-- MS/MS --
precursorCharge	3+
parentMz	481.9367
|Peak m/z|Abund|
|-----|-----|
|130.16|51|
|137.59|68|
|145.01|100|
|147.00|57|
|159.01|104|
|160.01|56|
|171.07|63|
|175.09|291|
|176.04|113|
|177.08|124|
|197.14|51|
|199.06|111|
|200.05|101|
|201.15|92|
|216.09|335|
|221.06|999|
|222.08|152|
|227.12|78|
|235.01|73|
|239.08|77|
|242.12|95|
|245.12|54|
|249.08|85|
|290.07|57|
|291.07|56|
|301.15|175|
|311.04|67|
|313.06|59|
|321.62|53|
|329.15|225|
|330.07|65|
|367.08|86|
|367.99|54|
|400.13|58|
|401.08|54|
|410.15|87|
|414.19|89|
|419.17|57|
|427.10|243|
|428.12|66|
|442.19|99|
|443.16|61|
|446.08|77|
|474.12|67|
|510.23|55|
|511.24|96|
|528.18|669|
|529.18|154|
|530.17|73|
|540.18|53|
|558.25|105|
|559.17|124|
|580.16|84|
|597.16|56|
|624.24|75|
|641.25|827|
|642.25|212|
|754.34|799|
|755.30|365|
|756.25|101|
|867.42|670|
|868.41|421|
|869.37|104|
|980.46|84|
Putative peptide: TFSGAILLITHDR (0.99)
Mods: none
Chemical formula: C65H106N18O19
Theoretical neutral mass: 1442.7882 Da
Precursor error: +0.1 ppm
Explained intensity: 61%
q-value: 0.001
Fragment assignments: 221.06 -> a2 | 641.25 -> y5 | 754.34 -> y6 | 867.42 -> y7 | 528.18 -> y4 | 868.41 -> y7 iso1 | 755.30 -> y6 iso1 | 175.09 -> y1 | 427.10 -> y3 | 642.25 -> y5 iso1 | 529.18 -> y4 iso1 | 511.24 -> y4-NH3 | 410.15 -> y3-NH3 | 249.08 -> b2 | 980.46 -> y8 | 446.08 -> b5-H2O | 624.24 -> y5-NH3 | 428.12 -> y3 iso1 | 290.07 -> y2 | 510.23 -> y4-H2O

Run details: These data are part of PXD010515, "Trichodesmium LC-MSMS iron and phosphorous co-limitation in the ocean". Source species: Trichodesmium erythraeum IMS101. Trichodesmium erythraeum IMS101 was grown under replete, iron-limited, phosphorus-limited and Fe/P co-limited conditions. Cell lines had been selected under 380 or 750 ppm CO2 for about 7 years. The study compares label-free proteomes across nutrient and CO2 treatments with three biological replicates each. Sample conditions: strain: IMS101. Proteins were cut into peptides with trypsin. Run on Orbitrap Fusion. Fragment masses are of low resolution, good to about 0.5 m/z.